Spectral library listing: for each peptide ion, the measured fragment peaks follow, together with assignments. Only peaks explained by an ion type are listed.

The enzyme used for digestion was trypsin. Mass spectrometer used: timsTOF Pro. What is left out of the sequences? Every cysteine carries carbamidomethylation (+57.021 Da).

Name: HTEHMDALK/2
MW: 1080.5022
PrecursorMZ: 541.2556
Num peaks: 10
331.239 21 y3+
368.155 45 b3+
376.139 100 b6++
468.198 26 b8++
477.216 26 a4+
505.217 75 b4+
513.173 28 int(EHMD)
733.268 45 b6-H2O+
804.310 28 b7-H2O+
822.307 23 b7+
Estimated confidence: 95%

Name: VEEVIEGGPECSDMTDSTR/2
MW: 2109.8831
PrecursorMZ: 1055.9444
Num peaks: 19
358.159 5 b3+
363.195 2 y3+
457.224 7 b4+
542.314 2 a5+
570.311 9 b5+
579.274 2 y5+
671.359 2 a6+
681.343 1 b6-H2O+
699.351 9 b6+
756.370 4 b7+
813.392 6 b8+
912.359 3 y8+
1039.481 1 b10+
1199.505 2 b11+
1298.490 3 y11+
1412.532 8 y13+
1541.575 5 y14+
1654.668 3 y15+
2110.883 100 precursor+
Estimated confidence: 99%

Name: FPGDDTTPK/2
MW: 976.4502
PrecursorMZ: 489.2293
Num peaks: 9
244.163 24 y2+
345.213 52 y3+
385.133 18 int(PGDD)
480.225 13 precursor-H2O++
587.225 13 int(PGDDTT)
615.235 16 b6-H2O+
676.312 19 y6+
733.333 97 y7+
830.385 100 y8+
Estimated confidence: 99%

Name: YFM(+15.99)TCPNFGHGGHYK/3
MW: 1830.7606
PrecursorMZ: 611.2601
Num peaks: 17
283.141 38 a2+
310.178 12 y2+
394.172 14 b3-CH4SO+
416.190 14 int(PNFG)
447.228 17 y3+
553.246 28 int(PNFGH)
557.261 42 y10++
561.274 82 y5+
628.777 30 y11-NH3++
698.338 49 y6+
755.353 66 y7+
902.425 45 y8+
1016.469 13 y9+
1096.511 17 y10-NH3+
1113.513 100 y10+
1273.547 37 y11+
1356.579 18 y12-H2O+
Estimated confidence: 99%